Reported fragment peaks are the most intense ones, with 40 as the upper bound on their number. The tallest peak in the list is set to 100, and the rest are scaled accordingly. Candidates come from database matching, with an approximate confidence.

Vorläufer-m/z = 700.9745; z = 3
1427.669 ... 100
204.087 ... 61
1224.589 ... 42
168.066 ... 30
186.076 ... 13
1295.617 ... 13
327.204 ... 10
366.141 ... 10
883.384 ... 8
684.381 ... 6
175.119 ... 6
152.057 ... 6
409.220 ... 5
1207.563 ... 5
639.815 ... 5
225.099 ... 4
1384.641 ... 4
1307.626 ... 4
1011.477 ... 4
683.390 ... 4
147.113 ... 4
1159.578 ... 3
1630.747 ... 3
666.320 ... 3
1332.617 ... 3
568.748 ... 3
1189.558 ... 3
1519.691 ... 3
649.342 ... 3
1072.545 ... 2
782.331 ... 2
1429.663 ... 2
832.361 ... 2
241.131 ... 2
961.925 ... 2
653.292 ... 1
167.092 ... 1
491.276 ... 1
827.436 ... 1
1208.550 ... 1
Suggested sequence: VNKTEEDYAR plus an N-glycan near 876 Da; its composition is open
Certainty: 0.90
Competing matches: nothing close
Neutral mass: 2099.902 Da
Identified fragments: HexNAc-2H2O (168.066) | y1 (175.119) | HexNAc-H2O (186.076) | HexNAc (204.087) | HexHexNAc (366.141) | y3 (409.220) | y5 (653.292) | y6 (782.331) | y7 (883.384) | y8 (1011.477) | Y0 (1224.589) | Y1 (1427.669) | Y2 (1630.747)

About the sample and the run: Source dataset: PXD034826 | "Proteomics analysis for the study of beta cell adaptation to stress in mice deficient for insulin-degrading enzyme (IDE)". The sample material stems from Mus musculus. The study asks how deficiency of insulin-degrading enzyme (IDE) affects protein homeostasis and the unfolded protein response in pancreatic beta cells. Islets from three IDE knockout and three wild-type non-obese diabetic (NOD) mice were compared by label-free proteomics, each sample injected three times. The sample: strain: NOD; material: pancreatic islets. The proteins were cleaved with trypsin. The spectra were recorded on timsTOF. The software merged each recognised isotope cluster into one peak at charge 1.